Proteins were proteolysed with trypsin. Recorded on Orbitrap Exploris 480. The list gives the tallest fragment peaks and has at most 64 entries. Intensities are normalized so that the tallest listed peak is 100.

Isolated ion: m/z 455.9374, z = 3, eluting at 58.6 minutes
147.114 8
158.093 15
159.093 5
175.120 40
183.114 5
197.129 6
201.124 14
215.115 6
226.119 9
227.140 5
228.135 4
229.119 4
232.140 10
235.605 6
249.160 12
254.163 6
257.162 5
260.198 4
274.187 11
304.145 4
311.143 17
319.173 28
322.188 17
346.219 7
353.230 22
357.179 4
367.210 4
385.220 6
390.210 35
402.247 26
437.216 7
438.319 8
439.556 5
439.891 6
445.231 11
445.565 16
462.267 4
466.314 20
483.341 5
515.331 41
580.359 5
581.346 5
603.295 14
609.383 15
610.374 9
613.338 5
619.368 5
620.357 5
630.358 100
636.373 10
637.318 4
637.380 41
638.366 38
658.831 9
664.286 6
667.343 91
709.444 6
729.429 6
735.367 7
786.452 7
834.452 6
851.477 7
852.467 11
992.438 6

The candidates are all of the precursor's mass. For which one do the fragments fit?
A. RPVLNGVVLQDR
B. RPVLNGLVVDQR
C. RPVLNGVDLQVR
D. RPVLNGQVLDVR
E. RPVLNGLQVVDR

Option C, RPVLNGVDLQVR. Compare the matched b and y ions: 9 for A, 8 for B, 13 for C, 9 for D and 8 for E.

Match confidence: 0.99
Assignments: y1 +R (175.120); y2 +V (274.187); y3 +Q (402.247); y4 +L (515.331); y5 +D (630.358); y6 +V (729.429); y7 +G (786.452); b2 +RP (254.163); b3 +V (353.230); b4 +L (466.314); b5 +N (580.359); b6 +G (637.380); b8 +VD (851.477); y1-NH3 (158.093); y2-NH3 (257.162); y3-NH3 (385.220); y5-NH3 (613.338); b6-H2O (619.368); b6-NH3 (620.357); b8-NH3 (834.452); a4 (438.319); a6 (609.383); int PV (197.129); int DL-CO (201.124); int LN (228.135); int DL (229.119); int DLQ (357.179)